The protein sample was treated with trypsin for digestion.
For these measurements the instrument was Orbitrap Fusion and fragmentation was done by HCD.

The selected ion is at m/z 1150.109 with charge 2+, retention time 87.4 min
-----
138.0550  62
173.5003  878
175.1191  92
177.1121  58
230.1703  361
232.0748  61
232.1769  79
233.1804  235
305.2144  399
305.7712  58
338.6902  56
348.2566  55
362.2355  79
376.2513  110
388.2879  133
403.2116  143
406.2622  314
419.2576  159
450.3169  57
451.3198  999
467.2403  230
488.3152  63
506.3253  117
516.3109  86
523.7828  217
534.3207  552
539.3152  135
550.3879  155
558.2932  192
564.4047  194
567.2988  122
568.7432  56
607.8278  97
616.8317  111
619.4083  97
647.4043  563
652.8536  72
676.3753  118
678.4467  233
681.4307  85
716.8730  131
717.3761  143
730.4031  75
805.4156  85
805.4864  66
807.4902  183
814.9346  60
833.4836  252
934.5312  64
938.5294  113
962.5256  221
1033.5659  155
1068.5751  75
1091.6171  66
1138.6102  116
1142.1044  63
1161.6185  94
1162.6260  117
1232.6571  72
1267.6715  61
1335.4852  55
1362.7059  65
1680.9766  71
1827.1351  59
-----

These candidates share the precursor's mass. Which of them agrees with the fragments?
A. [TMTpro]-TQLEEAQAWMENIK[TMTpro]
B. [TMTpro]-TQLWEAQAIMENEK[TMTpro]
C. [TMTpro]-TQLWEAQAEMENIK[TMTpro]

C. The b and y ion matches total 8 for A, 10 for B and 14 for C.

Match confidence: 0.90
Peak assignments: 305.2144 is tag ion; 406.2622 is b1+; 451.3198 is y1+; 506.3253 is a2+; 516.3109 is b2-H2O+; 534.3207 is b2+; 564.4047 is y2+; 619.4083 is a3+; 647.4043 is b3+; 678.4467 is y3+; 805.4864 is a4+; 807.4902 is y4+; 833.4836 is b4+; 934.5312 is a5+; 938.5294 is y5+; 962.5256 is b5+; 1033.5659 is b6+; 1138.6102 is y7+; 1161.6185 is b7+; 1162.6260 is b7+ 13C; 1232.6571 is b8+